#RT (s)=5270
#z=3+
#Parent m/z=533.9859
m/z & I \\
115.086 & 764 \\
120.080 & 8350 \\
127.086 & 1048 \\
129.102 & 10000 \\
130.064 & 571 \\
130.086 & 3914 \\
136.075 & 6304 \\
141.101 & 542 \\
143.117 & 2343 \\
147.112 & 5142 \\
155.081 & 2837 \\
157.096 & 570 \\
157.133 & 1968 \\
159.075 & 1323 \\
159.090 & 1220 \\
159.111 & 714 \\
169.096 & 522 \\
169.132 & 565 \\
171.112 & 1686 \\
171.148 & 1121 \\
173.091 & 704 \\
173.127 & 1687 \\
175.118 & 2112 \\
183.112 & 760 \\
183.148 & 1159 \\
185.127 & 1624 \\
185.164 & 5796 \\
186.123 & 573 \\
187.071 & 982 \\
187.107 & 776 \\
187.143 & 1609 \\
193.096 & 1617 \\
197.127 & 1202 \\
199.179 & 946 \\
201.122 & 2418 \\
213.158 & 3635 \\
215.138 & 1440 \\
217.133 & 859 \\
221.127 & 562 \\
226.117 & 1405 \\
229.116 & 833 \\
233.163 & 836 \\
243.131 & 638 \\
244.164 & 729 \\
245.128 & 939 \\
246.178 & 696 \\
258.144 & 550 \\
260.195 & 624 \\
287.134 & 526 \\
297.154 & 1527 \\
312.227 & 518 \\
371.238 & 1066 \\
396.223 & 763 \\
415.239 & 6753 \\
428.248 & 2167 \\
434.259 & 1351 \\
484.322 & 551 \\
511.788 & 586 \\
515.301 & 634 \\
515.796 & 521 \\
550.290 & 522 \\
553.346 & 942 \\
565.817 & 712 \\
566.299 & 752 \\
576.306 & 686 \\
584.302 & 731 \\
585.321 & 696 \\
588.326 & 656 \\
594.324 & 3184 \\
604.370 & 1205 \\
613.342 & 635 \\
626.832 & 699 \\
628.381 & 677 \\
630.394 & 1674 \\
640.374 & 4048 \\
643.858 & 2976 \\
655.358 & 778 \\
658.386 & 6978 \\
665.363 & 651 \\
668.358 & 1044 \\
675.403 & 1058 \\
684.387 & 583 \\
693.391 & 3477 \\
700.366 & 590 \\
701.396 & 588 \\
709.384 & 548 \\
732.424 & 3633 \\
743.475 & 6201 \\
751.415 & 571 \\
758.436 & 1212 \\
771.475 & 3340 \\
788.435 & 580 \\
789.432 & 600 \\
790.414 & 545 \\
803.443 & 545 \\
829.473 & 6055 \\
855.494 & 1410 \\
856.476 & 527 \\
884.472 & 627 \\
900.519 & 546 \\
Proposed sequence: RTLLSSIPGAAVTSVK (near certain, 99%)
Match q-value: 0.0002
Precursor neutral mass: 1598.936 Da
Order taken from the database: R1-L3, A11-V12, T13-S14
Assigned peaks:
129.10	y1-H2O
130.09	y1-NH3
147.11	y1
186.12	b3++
226.12	internal-PGA
246.18	y2
297.15	internal-PGAA
371.24	b3
396.22	internal-PGAAV
415.24	y9++
434.26	y4
484.32	b4
515.30	y11++
553.35	b5-H2O
604.37	y6
630.39	a6
640.37	b6-H2O
658.39	b6
675.40	y7
732.42	y8
743.48	a7
771.48	b7
829.47	y9

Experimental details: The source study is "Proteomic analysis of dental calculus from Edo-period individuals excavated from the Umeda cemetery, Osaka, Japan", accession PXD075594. Sample details: organism: Homo sapiens; material: dental calculus (archaeological). Digestion: trypsin. Instrument: Q Exactive Plus; fragmentation: HCD.